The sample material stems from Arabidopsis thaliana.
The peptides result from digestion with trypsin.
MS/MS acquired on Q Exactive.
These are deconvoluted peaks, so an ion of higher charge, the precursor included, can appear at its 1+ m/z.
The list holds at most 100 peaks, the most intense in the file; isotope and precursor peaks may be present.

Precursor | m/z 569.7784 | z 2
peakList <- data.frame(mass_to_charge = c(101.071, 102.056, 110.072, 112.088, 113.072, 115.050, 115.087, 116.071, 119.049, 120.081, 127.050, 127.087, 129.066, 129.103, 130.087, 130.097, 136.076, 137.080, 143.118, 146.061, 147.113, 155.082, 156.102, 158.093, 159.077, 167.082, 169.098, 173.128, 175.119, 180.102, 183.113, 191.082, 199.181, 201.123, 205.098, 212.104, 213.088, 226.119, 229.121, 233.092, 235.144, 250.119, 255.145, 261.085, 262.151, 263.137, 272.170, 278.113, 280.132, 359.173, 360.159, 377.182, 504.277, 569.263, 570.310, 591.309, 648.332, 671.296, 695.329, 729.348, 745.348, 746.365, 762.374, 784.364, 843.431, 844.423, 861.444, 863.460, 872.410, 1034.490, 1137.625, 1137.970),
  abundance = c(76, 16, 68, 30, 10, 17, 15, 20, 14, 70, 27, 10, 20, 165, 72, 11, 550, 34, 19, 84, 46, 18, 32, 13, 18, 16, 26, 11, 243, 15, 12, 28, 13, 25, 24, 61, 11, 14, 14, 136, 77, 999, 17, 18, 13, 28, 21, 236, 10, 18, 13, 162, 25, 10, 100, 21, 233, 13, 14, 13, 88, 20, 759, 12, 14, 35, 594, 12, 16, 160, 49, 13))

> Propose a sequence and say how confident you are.
NYVNGSTVER 99%

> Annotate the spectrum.
250.12  a2
762.37  y7
861.44  y8
136.08  imm Y
175.12  y1
278.11  b2
648.33  y6
377.18  b3
745.35  y7-NH3
235.14  int YV-CO
844.42  y8-NH3
137.08  imm Y+i
112.09  imm R-NH3
263.14  int YV
504.28  y4
201.12  int TV
591.31  y5
261.09  b2-NH3
359.17  b3-H2O
102.06  imm E
843.43  y8-H2O
158.09  y1-NH3
360.16  b3-NH3
183.11  int TV-H2O
173.13  int TV-CO

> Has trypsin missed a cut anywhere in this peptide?
None.

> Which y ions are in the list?
y1, y4, y5, y6, y7 and y8.

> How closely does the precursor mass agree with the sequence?
The calculated value is m/z 569.7780, and the resulting error is +0.7 ppm.

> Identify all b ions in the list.
b2 and b3.